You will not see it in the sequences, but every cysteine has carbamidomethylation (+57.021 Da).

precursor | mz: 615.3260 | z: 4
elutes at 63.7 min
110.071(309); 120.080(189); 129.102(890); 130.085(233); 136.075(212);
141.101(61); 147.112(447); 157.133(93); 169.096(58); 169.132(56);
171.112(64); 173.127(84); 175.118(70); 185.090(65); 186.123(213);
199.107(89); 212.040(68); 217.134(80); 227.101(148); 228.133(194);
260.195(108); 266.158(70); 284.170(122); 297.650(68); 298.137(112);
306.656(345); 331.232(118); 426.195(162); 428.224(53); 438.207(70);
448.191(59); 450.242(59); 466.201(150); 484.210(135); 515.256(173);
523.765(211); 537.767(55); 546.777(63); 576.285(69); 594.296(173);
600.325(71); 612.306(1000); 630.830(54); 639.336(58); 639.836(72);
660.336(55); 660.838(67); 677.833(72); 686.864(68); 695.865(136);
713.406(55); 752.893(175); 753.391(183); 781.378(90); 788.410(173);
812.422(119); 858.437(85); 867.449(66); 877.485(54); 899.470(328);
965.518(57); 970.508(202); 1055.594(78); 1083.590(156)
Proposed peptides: {"GKPEAQPFAHLTINAASIPSGSHK": "99%"}
Mods: none; Chemical formula: C109H172N32O33; Calculated mass: 2457.2765 Da; Precursor mass error: -0.6 ppm; Matched intensity: 64%; Observed mass: 2457.275 Da
Ion assignments:
| m/z | ion |
|---|---|
| 110.071 | immonium H |
| 120.080 | immonium F |
| 129.102 | y1-18 |
| 130.085 | y1-17 |
| 147.112 | y1 |
| 169.096 | b2-17 |
| 185.090 | internal-PS |
| 186.123 | b2 |
| 199.107 | internal-PE-28 |
| 227.101 | internal-PE |
| 228.133 | internal-IN |
| 266.158 | y2-18 |
| 284.170 | y2 |
| 298.137 | internal-PEA |
| 306.656 | y6^2+ |
| 426.195 | internal-PEAQ |
| 428.224 | y4 |
| 466.201 | internal-PSGSH |
| 515.256 | y5 |
| 612.306 | y6 |
| 639.336 | b12^2+ |
| 639.836 | b12^2+ 13C |
| 686.864 | b13-18^2+ |
| 752.893 | b14^2+ |
| 753.391 | b14^2+ 13C |
| 788.410 | b15^2+ |
| 812.422 | y8 |
| 858.437 | b17-18^2+ |
| 867.449 | b17^2+ |
Probable co-eluting peptide: VRMNVLADALK (2+), giving y2 260.195, y3 331.232, b5 600.325, b6 713.406, b8 899.470, b9 970.508, b10 1083.590

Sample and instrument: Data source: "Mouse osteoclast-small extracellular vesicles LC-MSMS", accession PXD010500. The sample derives from Mus musculus. Proteomic profiling of small extracellular vesicles secreted by maturing osteoclasts differentiated from the mouse RAW264.7 cell line with RANKL and M-CSF. A single run of the vesicle fraction was analyzed to catalogue vesicle proteins. Enzyme: trypsin. Spectra from Q Exactive.